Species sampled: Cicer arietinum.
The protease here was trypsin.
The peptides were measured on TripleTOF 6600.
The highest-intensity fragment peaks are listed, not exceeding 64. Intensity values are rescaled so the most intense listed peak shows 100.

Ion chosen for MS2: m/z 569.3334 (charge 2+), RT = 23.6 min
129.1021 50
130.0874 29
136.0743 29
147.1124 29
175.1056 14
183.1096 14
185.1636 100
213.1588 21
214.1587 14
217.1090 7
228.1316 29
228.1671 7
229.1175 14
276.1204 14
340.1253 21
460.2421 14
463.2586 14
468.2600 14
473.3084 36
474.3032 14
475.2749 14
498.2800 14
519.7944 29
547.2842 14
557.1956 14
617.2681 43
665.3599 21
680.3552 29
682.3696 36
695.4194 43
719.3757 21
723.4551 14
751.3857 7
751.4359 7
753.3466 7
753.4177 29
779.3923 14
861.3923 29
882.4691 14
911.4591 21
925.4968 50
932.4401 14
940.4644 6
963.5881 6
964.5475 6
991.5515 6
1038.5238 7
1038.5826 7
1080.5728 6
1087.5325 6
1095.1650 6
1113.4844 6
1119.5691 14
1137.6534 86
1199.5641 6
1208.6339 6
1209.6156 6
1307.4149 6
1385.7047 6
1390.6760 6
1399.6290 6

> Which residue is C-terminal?
K, that is, lysine.

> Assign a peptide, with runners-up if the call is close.
* VISDHLGLGVK | 95%

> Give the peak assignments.
147.11 [y1], 473.31 [y5], 723.46 [y7], 925.50 [y9], 463.26 [y9++], 1038.58 [y10], 519.79 [y10++], 213.16 [b2], 665.36 [b6], 991.55 [b10], 129.10 [y1-H2O], 130.09 [y1-NH3], 185.16 [a2], 1137.65 [p], 228.13 [int GLG], 340.13 [int SDH]

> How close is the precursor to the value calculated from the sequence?
The computed m/z is 569.3350; the error is therefore -2.7 ppm.

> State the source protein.
UDP-arabinopyranose mutase (LOC101512249, A0A1S2XF72), residues 245 to 255.